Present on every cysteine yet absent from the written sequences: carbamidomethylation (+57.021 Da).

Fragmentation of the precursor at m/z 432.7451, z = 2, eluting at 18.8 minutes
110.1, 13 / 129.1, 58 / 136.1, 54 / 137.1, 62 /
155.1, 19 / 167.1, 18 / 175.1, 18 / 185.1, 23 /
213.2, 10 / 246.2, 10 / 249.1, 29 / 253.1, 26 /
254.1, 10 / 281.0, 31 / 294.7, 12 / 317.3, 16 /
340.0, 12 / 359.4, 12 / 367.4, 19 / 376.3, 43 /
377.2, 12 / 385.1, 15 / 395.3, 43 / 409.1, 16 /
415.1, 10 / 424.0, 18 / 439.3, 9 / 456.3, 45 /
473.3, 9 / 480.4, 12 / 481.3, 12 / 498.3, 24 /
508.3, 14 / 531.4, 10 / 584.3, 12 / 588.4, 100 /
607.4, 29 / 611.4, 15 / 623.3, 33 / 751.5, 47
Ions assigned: [(155.1, "y1"), (367.4, "y3"), (480.4, "y4"), (385.1, "b3"), (498.3, "b4"), (611.4, "b5"), (137.1, "y1-H2O"), (424.0, "parent-H2O++"), (110.1, "Imm-H")]
Possible sequences:
#1 CSHLLVK[Label:13C(6)15N(2)], 0.55
Neutral mass: 863.476 Da

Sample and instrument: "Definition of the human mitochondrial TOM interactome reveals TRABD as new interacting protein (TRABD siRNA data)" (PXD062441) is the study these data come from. Organism(s): Homo sapiens. Conditions of this sample: strain: HEK293 Flp-In T-REx; material: whole cell lysate; medium: SILAC DMEM high glucose with 10% dialyzed FBS; time: 72 h after siRNA transfection; silac mix: TRABD siRNA versus non-targeting siRNA. The digesting enzyme was trypsin. Recorded with HCD fragmentation (instrument: Orbitrap Ascend). Fragment m/z values are accurate only to about 0.5.